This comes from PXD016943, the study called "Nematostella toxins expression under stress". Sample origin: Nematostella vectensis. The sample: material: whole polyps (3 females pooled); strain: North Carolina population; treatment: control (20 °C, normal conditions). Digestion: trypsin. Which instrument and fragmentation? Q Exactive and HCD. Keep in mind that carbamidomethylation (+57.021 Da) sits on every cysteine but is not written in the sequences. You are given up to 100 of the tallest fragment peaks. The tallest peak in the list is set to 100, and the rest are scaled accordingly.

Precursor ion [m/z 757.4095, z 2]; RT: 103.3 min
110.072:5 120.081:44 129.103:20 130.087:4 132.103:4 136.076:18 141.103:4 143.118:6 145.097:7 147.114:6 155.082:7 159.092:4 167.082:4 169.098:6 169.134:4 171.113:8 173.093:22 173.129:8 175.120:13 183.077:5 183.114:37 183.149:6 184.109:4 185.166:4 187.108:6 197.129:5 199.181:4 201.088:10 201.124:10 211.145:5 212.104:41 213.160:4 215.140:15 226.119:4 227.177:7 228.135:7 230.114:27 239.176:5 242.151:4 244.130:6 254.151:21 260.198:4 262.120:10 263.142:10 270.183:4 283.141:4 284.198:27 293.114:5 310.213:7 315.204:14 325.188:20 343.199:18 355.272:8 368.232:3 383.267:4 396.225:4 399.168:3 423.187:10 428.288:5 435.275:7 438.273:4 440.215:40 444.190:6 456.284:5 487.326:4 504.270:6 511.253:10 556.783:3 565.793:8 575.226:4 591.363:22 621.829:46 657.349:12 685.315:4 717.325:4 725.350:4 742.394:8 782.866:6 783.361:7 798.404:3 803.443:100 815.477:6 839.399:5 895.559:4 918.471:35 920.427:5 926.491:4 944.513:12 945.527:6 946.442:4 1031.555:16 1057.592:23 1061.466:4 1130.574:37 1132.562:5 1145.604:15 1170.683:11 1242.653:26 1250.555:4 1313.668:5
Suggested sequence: VTAPNLDPDGVFIR
Posterior probability: 0.99
Modified residues: none
Molecular formula: C68H108N18O21
Calculated monoisotopic mass: 1512.7936 Da
Bond coverage: 9 of 13
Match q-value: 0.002
Stretches of unproven order: V1-T2, P8-D9, G10-V11, F12-I13
Identified fragments:
* 120.08 = imm. F
* 173.13 = a2
* 175.12 = y1
* 183.11 = b2-H2O
* 201.12 = b2
* 254.15 = b3-H2O
* 283.14 = internal-APN
* 325.19 = internal-PNL
* 396.23 = internal-APNL
* 435.28 = y3
* 440.22 = internal-PNLD
* 591.36 = y5
* 621.83 = y11++
* 657.35 = y12++
* 803.44 = y7
* 918.47 = y8
* 1031.56 = y9
* 1145.60 = y10
* 1242.65 = y11